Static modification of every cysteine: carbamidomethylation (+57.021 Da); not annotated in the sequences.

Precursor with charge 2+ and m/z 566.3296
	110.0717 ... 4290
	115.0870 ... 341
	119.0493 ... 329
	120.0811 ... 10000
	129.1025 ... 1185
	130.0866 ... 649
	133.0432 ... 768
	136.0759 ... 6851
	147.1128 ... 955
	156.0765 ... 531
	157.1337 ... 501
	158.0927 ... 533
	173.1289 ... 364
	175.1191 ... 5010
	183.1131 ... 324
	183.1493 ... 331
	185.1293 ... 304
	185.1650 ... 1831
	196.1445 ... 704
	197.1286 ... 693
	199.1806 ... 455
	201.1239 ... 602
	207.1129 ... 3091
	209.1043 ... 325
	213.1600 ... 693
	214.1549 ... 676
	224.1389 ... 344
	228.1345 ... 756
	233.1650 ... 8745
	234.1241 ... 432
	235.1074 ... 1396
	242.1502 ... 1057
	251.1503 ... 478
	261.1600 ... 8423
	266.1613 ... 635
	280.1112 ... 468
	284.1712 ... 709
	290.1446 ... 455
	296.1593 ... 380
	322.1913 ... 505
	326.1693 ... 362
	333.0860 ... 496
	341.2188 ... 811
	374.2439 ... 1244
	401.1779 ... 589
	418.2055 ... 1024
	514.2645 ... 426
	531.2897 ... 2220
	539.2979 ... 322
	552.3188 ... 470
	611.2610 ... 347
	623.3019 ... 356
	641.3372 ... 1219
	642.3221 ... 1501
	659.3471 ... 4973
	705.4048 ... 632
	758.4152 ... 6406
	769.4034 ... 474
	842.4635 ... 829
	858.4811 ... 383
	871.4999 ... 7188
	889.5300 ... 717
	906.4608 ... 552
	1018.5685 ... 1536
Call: LFLVQLQDR
Confidence in the match: near certain
Molecular formula: C52H86N14O14
Monoisotopic mass: 1130.6448 Da
Bond coverage: 8 of 8
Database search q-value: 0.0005
Marked peaks: 120.0811: imm. F, 158.0927: y1-NH3+, 175.1191: y1+, 185.1650: int(LV-CO), 213.1600: int(LV), 214.1549: int(QL-CO), 228.1345: int(VQ), 233.1650: a2+, 242.1502: int(QL), 261.1600: b2+, 290.1446: y2+, 341.2188: int(LVQ), 374.2439: b3+, 401.1779: y3-NH3+, 418.2055: y3+, 514.2645: y4-NH3+, 531.2897: y4+, 641.3372: y5-H2O+, 642.3221: y5-NH3+, 659.3471: y5+, 758.4152: y6+, 871.4999: y7+, 1018.5685: y8+

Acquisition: The study covers Spodoptera frugiperda and Trichoplusia ni. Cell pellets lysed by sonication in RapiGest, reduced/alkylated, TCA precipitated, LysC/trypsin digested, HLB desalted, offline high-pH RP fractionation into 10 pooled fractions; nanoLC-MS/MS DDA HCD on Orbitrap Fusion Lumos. Sample conditions: strain: Sf21; material: cells; extract: tryptic peptides, high pH reversed-phase prefractionated; method: MaxQuant Andromeda peak list, HCD FTMS. Peptides were produced with trypsin as the protease. Fragments with a clear isotope pattern were recalculated as singly charged ions.